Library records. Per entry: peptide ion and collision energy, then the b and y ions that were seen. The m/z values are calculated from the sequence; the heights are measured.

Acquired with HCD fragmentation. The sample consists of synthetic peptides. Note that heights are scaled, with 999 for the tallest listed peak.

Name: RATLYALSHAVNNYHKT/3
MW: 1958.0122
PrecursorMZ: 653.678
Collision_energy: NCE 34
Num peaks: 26
120.066 477 y1
248.160 568 y2
329.193 45 b3
385.219 250 y3
388.688 68 y6^2
438.751 91 b8^2
442.277 204 b4
507.280 795 b9^2
542.270 182 y9^2
542.799 726 b10^2
548.283 45 y4
585.786 91 y10^2
592.333 272 b11^2
605.341 340 b5
649.354 409 b12^2
676.378 863 b6
706.376 613 b13^2
776.369 954 y6
787.907 363 b14^2
789.462 409 b7
856.437 136 b15^2
875.437 227 y7
876.494 999 b8
946.474 250 y8
1013.553 91 b9
1083.533 91 y9

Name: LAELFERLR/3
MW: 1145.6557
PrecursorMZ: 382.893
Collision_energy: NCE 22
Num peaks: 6
175.119 10 y1
185.128 80 b2
360.711 30 y5^2
417.253 100 y6^2
481.775 719 y7^2
517.293 999 y8^2

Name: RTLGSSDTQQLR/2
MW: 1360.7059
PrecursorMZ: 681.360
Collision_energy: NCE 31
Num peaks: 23
175.119 310 y1
258.156 20 b2
288.203 40 y2
371.240 40 b3
409.704 20 b8^2
416.262 20 y3
473.733 40 b9^2
515.294 40 b5
537.762 60 b10^2
544.320 20 y4
602.326 20 b6
645.368 999 y5
717.353 879 b7
760.395 20 y6
818.400 100 b8
847.427 20 y7
934.459 20 y8
946.459 190 b9
991.480 130 y9
1074.517 160 b10
1104.564 130 y10
1187.601 170 b11
1205.612 240 y11

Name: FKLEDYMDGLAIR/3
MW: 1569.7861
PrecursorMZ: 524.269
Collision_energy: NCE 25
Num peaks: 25
175.119 70 y1
236.666 30 y4^2
265.176 20 y5^2
276.171 70 b2
288.203 140 y2
317.166 10 b5^2
322.690 40 y6^2
359.240 739 y3
388.210 50 y7^2
389.255 20 b3
398.697 50 b6^2
464.218 30 b7^2
472.324 140 y4
518.297 80 b4
521.731 90 b8^2
529.346 579 y5
550.242 30 b9^2
633.324 150 b5
644.373 999 y6
712.366 20 y12^2
775.413 120 y7
796.388 549 b6
927.428 80 b7
1042.455 40 b8
1099.476 100 b9

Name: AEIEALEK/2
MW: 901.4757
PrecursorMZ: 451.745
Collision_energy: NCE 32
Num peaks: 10
147.113 145 y1
201.087 959 b2
276.155 421 y2
314.171 592 b3
389.239 276 y3
443.214 145 b4
460.277 631 y4
589.319 710 y5
702.403 999 y6
831.446 184 y7

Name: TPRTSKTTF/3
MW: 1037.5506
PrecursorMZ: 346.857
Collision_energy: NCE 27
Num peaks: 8
166.086 170 y1
267.134 90 y2
336.195 60 b6^2
386.719 150 b7^2
420.732 80 y7^2
437.243 50 b8^2
469.259 999 y8^2
671.383 110 b6

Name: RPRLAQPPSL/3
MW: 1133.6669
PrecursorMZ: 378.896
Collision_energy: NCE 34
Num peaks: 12
132.102 160 y1
205.635 20 b3^2
297.695 100 b5^2
316.187 10 y3
361.725 999 b6^2
410.251 170 b7^2
458.777 80 b8^2
502.293 70 b9^2
594.383 20 b5
722.442 30 b6
819.495 10 b7
916.548 10 b8

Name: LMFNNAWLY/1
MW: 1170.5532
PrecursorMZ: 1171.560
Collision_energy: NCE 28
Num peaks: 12
245.132 158 b2
295.165 53 y2
392.200 74 b3
481.245 84 y3
506.243 126 b4
620.286 284 b5
666.325 11 y5
691.323 999 b6
780.367 21 y6
877.403 673 b7
927.436 42 y7
990.487 463 b8

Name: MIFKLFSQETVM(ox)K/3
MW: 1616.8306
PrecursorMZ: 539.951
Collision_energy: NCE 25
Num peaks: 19
147.113 20 y1
245.132 170 b2
294.148 40 y2
376.186 10 y6^2
393.217 20 y3
419.702 10 y7^2
494.264 70 y4
498.273 10 b8^2
613.826 80 y10^2
623.307 100 y5
633.379 20 b5
687.360 999 y11^2
743.902 300 y12^2
751.365 30 y6
780.448 20 b6
838.398 60 y7
867.480 10 b7
985.466 50 y8
1098.550 70 y9

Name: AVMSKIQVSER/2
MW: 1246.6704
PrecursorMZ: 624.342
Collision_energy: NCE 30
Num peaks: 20
171.113 380 b2
175.119 150 y1
302.153 110 b3
304.162 40 y2
389.185 110 b4
391.194 170 y3
430.253 180 y7^2
473.769 370 y8^2
490.262 150 y4
517.280 90 b5
539.290 999 y9^2
588.824 170 y10^2
618.321 609 y5
630.364 150 b6
731.405 879 y6
758.423 50 b7
857.491 40 b8
859.500 330 y7
946.532 649 y8
1077.572 579 y9

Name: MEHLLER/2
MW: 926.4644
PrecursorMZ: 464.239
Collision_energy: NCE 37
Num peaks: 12
175.119 400 y1
261.090 50 b2
304.162 110 y2
334.198 659 y5^2
398.149 230 b3
398.719 40 y6^2
417.246 649 y3
511.233 30 b4
530.330 999 y4
624.317 10 b5
667.389 500 y5
796.431 200 y6

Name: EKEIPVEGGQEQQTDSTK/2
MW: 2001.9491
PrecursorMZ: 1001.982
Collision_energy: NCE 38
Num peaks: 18
147.113 60 y1
248.160 60 y2
258.145 400 b2
335.193 130 y3
387.187 999 b3
450.219 90 y4
500.271 180 b4
551.267 170 y5
679.326 150 y6
752.350 80 y14^2
807.384 150 y7
936.427 130 y8
1064.485 20 y9
1121.507 70 y10
1178.528 260 y11
1307.571 170 y12
1406.639 50 y13
1503.692 380 y14

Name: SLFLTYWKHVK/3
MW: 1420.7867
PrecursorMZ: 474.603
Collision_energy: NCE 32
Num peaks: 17
147.113 529 y1
192.124 30 y3^2
201.123 669 b2
246.181 250 y2
348.192 70 b3
349.211 60 y5^2
383.240 719 y3
430.742 220 y6^2
481.266 679 y7^2
511.335 360 y4
537.808 480 y8^2
611.343 769 y9^2
667.885 20 y10^2
697.414 659 y5
860.478 490 y6
961.525 999 y7
1074.609 110 y8